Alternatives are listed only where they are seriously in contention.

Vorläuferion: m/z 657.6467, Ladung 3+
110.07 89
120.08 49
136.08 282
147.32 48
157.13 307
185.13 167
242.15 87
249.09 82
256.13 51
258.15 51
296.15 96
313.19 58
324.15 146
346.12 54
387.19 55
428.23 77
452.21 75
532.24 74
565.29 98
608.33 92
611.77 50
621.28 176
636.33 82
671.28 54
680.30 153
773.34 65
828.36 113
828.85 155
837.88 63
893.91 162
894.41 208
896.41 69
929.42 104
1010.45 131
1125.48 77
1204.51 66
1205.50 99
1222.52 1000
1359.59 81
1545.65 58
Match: LALQWHPDNFQSEEEK, 99%
Modified residues: none
Intensity explained: 85%
Bond coverage: 9 of 15
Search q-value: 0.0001
From protein: DnaJ homolog subfamily C member 3 (Dnajc3, Q9R0T3)
Residues: 417-432
Organism: Rattus norvegicus
Order not fixed by the main ion series: L3-Q4, F10-Q11, S12-K16
Fragment annotation: 621.28 = y5, 896.41 = y7, 1010.45 = y8, 1125.48 = y9, 1222.52 = y10, 611.77 = y10²⁺, 1359.59 = y11, 680.30 = y11²⁺, 1545.65 = y12, 773.34 = y12²⁺, 893.91 = y14²⁺, 929.42 = y15²⁺, 185.13 = b2, 258.15 = y2-H2O, 387.19 = y3-H2O, 1204.51 = y10-H2O, 1205.50 = y10-NH3, 671.28 = y11-H2O²⁺, 828.36 = y13-H2O²⁺, 828.85 = y13-NH3²⁺, 157.13 = a2, 242.15 = LQ internal, 296.15 = WH-CO internal, 313.19 = ALQ internal, 324.15 = WH internal, 346.12 = SEE internal, 428.23 = LQW internal, 452.21 = QWH internal, 565.29 = LQWH internal, 110.07 = immonium H, 120.08 = immonium F, 894.41 = y14²⁺ 13C

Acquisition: Taxonomy: Rattus norvegicus. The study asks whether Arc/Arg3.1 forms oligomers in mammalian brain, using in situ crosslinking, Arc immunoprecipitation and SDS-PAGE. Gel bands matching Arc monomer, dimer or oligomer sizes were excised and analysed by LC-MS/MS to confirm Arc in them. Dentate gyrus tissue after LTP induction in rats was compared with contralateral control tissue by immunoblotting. DSG-crosslinked tissue lysates immunoprecipitated (anti-Arc antibody or nanobody), SDS-PAGE, Coomassie-stained bands excised, in-gel trypsin digest; nanoLC C18 with Exploris 480, FAIMS (CV -45/-65 V), DDA. Enzyme: trypsin. Acquisition: HCD on Orbitrap Exploris 480.